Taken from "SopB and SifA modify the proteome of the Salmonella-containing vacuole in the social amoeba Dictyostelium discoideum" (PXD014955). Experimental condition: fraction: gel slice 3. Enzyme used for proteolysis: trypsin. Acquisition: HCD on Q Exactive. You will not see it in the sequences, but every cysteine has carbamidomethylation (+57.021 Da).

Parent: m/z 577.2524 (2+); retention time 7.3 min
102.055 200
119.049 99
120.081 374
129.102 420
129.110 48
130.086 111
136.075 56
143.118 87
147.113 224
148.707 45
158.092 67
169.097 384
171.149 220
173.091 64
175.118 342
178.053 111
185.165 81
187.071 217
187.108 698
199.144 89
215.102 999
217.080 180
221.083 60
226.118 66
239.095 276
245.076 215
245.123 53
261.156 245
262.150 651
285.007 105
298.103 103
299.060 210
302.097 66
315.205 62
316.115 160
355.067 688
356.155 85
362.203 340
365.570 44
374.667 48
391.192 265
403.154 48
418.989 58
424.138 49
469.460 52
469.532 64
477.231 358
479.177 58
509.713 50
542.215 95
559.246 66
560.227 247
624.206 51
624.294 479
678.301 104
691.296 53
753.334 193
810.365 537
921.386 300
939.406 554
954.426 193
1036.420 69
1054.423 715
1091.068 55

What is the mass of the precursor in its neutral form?
M = (m/z − 1.00728) × 2 = 1152.490 Da.

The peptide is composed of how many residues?
Residue count: 10.

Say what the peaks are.
147.11 [y1 +K] | 261.16 [y2 +N] | 362.20 [y3 +T] | 477.23 [y4 +D] | 624.29 [y5 +F] | 753.33 [y6 +E] | 810.37 [y7 +G] | 939.41 [y8 +E] | 1054.42 [y9 +D] | 215.10 [b2 +VD] | 129.10 [y1-H2O] | 130.09 [y1-NH3] | 921.39 [y8-H2O] | 1036.42 [y9-H2O] | 187.11 [a2] | 187.07 [internal EG] | 217.08 [internal DT] | 245.08 [internal DE] | 298.10 [internal EGE-H2O] | 302.10 [internal DEG] | 316.12 [internal EGE] | 102.06 [imm. E] | 120.08 [imm. F]

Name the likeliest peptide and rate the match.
{"VDEGEFDTNK": "confident"}

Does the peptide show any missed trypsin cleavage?
No, none.

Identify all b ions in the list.
b2.